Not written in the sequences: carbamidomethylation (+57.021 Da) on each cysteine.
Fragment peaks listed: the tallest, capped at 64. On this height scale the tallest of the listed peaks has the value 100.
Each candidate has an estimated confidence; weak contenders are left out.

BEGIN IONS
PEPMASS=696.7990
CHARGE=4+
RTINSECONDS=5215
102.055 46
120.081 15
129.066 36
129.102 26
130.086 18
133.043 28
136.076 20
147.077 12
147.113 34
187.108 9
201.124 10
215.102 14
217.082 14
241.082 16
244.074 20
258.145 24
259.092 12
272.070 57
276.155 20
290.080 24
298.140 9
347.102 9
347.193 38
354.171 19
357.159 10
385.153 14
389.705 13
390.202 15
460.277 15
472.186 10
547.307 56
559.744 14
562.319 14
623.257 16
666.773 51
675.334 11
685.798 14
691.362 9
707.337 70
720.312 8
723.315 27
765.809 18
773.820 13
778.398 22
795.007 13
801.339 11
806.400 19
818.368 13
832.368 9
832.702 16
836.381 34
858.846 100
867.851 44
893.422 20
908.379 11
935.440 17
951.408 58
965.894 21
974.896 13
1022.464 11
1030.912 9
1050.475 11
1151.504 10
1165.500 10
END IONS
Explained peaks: 147.113 y1 +K | 276.155 y2 +E | 347.193 y3 +A | 460.277 y4 +L | 547.307 y5 +S | 707.337 y6 +C | 354.171 y6^2 | 836.381 y7 +E | 951.408 y8 +D | 1050.475 y9 +V | 1165.500 y10 +D | 832.368 y22^3 | 290.080 b2 +EC | 867.851 b15^2 | 974.896 b17^2 +VD | 129.102 y1-18 | 130.086 y1-17 | 258.145 y2-18 | 818.368 y7-18 | 272.070 b2-18 | 385.153 b3-18 | 472.186 b4-18 | 685.798 b12-18^2 | 765.809 b13-18^2 | 801.339 b14-18^2 | 858.846 b15-18^2 | 908.379 b16-18^2 | 965.894 b17-18^2 | 1030.912 b18-17^2 | 102.055 a1 | 187.108 internal DV-28 | 201.124 internal IS | 215.102 internal DV | 347.102 internal CAD | 133.043 immonium C(cam) | 136.076 immonium Y | 832.702 y22^3 iso1
Proposed peptide: ECISGYAREHGQCADVDECSLAEK
Match confidence: 0.90
Modified residues: only the fixed ones
Precursor mass error: +3.0 ppm
Explained intensity: 68%
Bond coverage: 11 of 23
Protein's organism: Homo sapiens
Neutral mass: 2783.167 Da
Probable second peptide in the scan: GSRVFCVEEEDSESSLQK, 3+, precursor 695.99. Ions: 562.319 y5 | 691.362 y6 | 778.398 y7 | 806.400 b7 | 893.422 y8 | 935.440 b8 | 1022.464 y9 | 1151.504 y10

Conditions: Sample: Homo sapiens. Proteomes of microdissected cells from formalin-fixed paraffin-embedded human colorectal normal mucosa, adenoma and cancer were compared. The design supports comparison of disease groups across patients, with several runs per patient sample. Experimental condition: material: colorectal tissue, microdissected cells (FFPE); clinical group: adenoma. Proteolysis: trypsin. The peptide ions were fragmented by HCD.